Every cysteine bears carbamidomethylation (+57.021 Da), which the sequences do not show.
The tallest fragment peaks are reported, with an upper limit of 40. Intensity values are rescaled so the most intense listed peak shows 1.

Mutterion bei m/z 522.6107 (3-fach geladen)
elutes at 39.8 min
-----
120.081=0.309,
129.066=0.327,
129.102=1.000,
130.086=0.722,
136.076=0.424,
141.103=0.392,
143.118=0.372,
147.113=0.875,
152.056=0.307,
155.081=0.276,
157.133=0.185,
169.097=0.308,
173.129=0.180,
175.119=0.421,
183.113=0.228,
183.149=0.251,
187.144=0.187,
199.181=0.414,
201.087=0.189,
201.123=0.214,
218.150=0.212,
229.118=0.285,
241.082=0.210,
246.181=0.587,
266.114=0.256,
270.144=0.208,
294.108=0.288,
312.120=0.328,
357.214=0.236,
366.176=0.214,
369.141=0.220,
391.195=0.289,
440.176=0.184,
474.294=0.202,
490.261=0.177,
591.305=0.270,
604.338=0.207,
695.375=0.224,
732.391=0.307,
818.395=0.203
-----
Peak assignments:
147.113 y1 +K
695.375 y6
129.102 y1-H2O
130.086 y1-NH3
591.305 y5-NH3
136.076 immonium Y
Peptide call: KEGVQVTESGLQYK
Assignment confidence: about even
Neutral mass: 1564.810 Da

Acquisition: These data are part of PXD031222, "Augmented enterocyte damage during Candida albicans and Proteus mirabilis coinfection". Species listed for the study: Candida albicans and Proteus mirabilis HI4320. Experimental condition: strain: HI4320; medium: KBM cell culture medium; treatment: none (unconditioned medium); time: 5 h. The digest was prepared with trypsin. The instrument used was Q Exactive HF.